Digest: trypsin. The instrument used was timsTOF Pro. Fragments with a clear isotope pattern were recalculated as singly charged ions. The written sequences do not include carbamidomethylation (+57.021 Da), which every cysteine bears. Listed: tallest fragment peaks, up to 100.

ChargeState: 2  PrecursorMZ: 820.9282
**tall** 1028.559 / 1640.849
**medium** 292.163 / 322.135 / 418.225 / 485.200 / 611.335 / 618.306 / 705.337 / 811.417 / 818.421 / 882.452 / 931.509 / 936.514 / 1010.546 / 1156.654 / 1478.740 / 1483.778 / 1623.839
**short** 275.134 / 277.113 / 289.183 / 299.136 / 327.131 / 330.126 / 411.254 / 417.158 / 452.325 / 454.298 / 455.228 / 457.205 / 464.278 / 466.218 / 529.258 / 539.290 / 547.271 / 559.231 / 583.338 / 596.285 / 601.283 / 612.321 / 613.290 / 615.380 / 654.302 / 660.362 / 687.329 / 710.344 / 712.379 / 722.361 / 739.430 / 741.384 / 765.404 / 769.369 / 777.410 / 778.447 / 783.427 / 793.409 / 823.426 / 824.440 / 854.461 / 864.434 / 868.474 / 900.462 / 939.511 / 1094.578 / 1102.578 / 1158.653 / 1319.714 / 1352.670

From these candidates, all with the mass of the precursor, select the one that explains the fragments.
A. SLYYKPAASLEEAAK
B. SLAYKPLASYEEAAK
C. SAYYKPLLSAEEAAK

Chosen: C (SAYYKPLLSAEEAAK). The matched b and y ions number 10 for A, 10 for B and 21 for C.

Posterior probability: 99%
Fragment matches:
| m/z | ion |
|---|---|
| 289.18 | y(3) |
| 292.16 | internal-YK |
| 299.14 | internal-YY-CO |
| 322.14 | b(3) |
| 327.13 | internal-YY |
| 330.13 | internal-AEE |
| 417.16 | internal-SAEE |
| 418.23 | y(4) |
| 455.23 | internal-YYK |
| 457.21 | a(4) |
| 485.20 | b(4) |
| 529.26 | y(5)-H2O |
| 539.29 | b(10)-NH3^2 |
| 547.27 | y(5) |
| 601.28 | y(6)-NH3 |
| 611.34 | internal-PLLSAE |
| 612.32 | b(11)^2 |
| 613.29 | b(5) |
| 618.31 | y(6) |
| 660.36 | y(12)^2 |
| 687.33 | y(7)-H2O |
| 705.34 | y(7) |
| 710.34 | b(6) |
| 777.41 | y(14)^2 |
| 818.42 | y(8) |
| 823.43 | b(7) |
| 931.51 | y(9) |
| 936.51 | b(8) |
| 1010.55 | y(10)-H2O |
| 1028.56 | y(10) |
| 1094.58 | b(10) |
| 1156.65 | y(11) |
| 1319.71 | y(12) |
| 1352.67 | b(12) |
| 1640.85 | prec |